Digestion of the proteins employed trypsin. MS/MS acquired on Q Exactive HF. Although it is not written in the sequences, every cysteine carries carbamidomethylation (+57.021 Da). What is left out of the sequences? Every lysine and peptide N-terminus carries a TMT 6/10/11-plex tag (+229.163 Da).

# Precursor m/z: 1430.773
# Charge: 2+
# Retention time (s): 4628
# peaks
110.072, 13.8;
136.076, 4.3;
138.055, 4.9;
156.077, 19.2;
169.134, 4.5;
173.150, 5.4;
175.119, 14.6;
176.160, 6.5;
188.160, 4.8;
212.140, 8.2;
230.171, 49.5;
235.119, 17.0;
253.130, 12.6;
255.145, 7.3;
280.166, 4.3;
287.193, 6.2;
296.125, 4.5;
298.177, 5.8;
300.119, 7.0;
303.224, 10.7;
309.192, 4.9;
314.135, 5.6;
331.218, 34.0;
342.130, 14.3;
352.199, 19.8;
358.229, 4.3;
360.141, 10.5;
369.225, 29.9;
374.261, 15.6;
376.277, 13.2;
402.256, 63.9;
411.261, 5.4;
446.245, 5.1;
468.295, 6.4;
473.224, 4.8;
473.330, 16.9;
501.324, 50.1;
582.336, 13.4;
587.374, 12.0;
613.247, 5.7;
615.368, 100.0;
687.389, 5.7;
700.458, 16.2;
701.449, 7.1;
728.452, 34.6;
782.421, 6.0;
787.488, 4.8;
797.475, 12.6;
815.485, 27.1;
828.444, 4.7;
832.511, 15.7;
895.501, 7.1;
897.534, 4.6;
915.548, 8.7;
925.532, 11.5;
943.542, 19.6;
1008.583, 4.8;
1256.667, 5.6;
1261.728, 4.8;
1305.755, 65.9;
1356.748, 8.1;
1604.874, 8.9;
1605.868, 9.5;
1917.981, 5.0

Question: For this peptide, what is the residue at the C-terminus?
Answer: Arginine (R)

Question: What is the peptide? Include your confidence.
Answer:
1. TAVNISQPSEPSDPVTILAENVPPR (prob. 99%)

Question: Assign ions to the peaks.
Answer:
- 175.119: y1
- 230.171: tag ion
- 255.145: y2-NH3
- 280.166: internal PVT-H2O
- 296.125: internal PSE-H2O
- 298.177: internal PVT
- 300.119: internal PSD
- 303.224: a1
- 314.135: internal PSE
- 331.218: b1
- 352.199: y3-NH3
- 369.225: y3
- 374.261: a2
- 402.256: b2
- 411.261: internal PVTI
- 468.295: y4
- 473.330: a3
- 501.324: b3
- 582.336: y5
- 587.374: a4
- 613.247: internal PSEPSD
- 615.368: b4
- 700.458: a5
- 728.452: b5
- 782.421: y7
- 787.488: a6
- 797.475: b6-H2O
- 815.485: b6
- 895.501: y8
- 915.548: a7
- 925.532: b7-H2O
- 943.542: b7
- 1008.583: y9
- 1256.667: b10
- 1305.755: y12
- 1604.874: y15
- 1605.868: y15 M+1
- 1917.981: y18

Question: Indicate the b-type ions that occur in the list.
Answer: b1, b2, b3, b4, b5, b6, b7 and b10.